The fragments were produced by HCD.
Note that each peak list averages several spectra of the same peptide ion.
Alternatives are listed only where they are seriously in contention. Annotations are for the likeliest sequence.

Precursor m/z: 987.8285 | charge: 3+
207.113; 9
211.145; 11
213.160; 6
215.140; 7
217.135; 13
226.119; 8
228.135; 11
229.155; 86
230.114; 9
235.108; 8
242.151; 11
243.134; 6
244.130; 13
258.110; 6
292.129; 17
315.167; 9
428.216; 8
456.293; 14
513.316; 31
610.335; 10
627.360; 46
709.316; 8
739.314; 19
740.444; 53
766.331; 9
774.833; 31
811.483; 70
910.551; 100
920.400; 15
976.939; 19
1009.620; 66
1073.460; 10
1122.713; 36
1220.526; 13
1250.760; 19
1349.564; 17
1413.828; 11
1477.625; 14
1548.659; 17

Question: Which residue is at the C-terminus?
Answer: That is arginine (R).

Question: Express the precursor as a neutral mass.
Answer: 2960.464 Da, found by subtracting 1.00728 from the m/z and multiplying the difference by 3.

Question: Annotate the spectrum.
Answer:
y4	456.29
y5 +G	513.32
y6 +N	627.36
y7 +I	740.44
y8 +A	811.48
y9 +V	910.55
y10 +V	1009.62
y11 +L	1122.71
y12 +Q	1250.76
y13 +Y	1413.83
b10	1073.46
b11 +F	1220.53
b12 +E	1349.56
b13 +Q	1477.63
b13++	739.31
b14 +A	1548.66
b14++	774.83
b16++ +YQ	920.40
b17++ +L	976.94
y6-NH3	610.34
int. AY-CO	207.11
int. PL	211.15
int. LV	213.16
int. IN	228.14
int. QT	230.11
int. AY	235.11
int. QL	242.15
int. EQ	258.11
int. YQ	292.13

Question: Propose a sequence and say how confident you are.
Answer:
  MSMAQTAHSQFEQAYQLVVAINGPLAR 0.99

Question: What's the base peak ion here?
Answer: What appears at m/z 910.551 is y9, namely the last 9 residues (VAINGPLAR), charge 1+.